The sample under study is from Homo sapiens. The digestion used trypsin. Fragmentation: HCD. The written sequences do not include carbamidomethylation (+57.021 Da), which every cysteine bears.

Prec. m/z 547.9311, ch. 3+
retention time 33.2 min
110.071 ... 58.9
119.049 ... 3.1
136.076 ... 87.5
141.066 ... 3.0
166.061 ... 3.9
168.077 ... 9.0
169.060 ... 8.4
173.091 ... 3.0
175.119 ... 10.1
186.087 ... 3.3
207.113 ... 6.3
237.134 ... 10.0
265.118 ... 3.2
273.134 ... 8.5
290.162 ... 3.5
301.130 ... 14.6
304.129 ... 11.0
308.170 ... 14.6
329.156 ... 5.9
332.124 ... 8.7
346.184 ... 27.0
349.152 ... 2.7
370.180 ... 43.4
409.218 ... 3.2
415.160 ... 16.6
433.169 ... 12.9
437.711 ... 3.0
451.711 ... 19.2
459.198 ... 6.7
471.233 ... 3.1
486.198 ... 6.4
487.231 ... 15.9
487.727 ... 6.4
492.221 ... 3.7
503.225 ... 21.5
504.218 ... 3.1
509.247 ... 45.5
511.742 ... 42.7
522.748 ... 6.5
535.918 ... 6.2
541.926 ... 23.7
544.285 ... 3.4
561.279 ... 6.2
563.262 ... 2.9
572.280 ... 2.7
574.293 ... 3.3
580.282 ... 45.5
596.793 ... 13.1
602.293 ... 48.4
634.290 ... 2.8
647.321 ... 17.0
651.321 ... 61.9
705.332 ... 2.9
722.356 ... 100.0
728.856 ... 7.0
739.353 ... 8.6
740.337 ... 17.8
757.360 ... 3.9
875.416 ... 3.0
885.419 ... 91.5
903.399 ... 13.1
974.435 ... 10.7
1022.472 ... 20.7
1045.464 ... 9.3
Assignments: {"y1 +R": 175.119, "y3 +GN": 346.184, "y4 +Y": 509.247, "y5 +A": 580.282, "y6 +A": 651.321, "y7 +A": 722.356, "y8 +Y": 885.419, "y9 +H": 1022.472, "y9^2": 511.742, "y10^2 +V": 561.279, "y11^2 +A": 596.793, "y12^2 +T": 647.321, "y13^2 +Y": 728.856, "b2 +QG": 186.087, "b3 +Y": 349.152, "b7": 757.360, "y3-NH3": 329.156, "y4-NH3": 492.221, "y5-NH3": 563.262, "y6-NH3": 634.290, "y7-NH3": 705.332, "b2-H2O": 168.077, "b2-NH3": 169.060, "b3-NH3": 332.124, "b4-NH3": 433.169, "b5-H2O": 503.225, "b6-H2O": 602.293, "b7-H2O": 739.353, "b7-NH3": 740.337, "b7-H2O^2": 370.180, "b8-NH3": 903.399, "b8-H2O^2": 451.711, "b9-NH3": 974.435, "b9-H2O^2": 487.231, "b9-NH3^2": 487.727, "b10-NH3": 1045.464, "b10-H2O^2": 522.748, "precursor-H2O^3": 541.926, "int. TA": 173.091, "int. VH": 237.134, "int. YT": 265.118, "int. HY-CO": 273.134, "int. HY": 301.130, "int. AVH": 308.170, "int. TAVH": 409.218, "int. AVHY": 471.233, "H immonium": 110.071, "Y immonium": 136.076}
Possible identities:
1) QGYTAVHYAAAYGNR (very high, 99%)
Modified residues: none; Monoisotopic mass: 1640.7696 Da; Bonds covered: 12 of 14; Protein: Serine/threonine-protein phosphatase 6 regulatory ankyrin repeat subunit C (ANKRD52, Q8NB46); Position in protein: 549-563; Protein's organism: Homo sapiens; Neutral mass: 1640.771 Da; Order taken from the database: Q1-G2, G13-N14